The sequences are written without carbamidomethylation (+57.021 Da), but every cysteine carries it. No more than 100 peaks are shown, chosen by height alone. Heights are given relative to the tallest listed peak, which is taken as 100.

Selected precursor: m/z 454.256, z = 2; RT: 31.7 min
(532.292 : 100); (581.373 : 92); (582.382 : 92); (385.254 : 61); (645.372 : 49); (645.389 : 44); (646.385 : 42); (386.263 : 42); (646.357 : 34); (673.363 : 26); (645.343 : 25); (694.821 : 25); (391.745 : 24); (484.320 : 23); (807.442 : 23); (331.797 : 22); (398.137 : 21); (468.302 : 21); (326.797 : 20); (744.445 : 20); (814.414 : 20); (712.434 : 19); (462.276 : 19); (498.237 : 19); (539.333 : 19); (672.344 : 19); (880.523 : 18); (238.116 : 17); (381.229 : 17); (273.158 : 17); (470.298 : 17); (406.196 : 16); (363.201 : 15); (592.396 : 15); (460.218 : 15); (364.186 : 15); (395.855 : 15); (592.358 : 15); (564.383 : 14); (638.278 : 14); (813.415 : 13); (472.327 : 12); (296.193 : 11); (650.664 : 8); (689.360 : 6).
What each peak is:
* 385.254 = y3
* 532.292 = y4
* 581.373 = y5-CH4SO
* 645.372 = y5
* 744.445 = y6
Peptide call: YVLM(+15.99)PLR (very strong, 99%)
Mods: oxidation on M4
Molecular formula: C42H70N10O10S
Theoretical neutral mass: 906.4997 Da
Matched intensity: 27%
Cleavages seen: 4 of 6
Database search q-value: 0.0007
Precursor neutral mass: 906.497 Da
Residues whose order the peaks leave open: P5-R7

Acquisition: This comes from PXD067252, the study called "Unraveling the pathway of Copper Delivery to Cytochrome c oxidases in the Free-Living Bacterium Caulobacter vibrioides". Sample from Caulobacter vibrioides NA1000. Recorded for this sample: strain: NA1000; material: whole cells. The digesting enzyme was trypsin. MS/MS acquired on timsTOF Pro.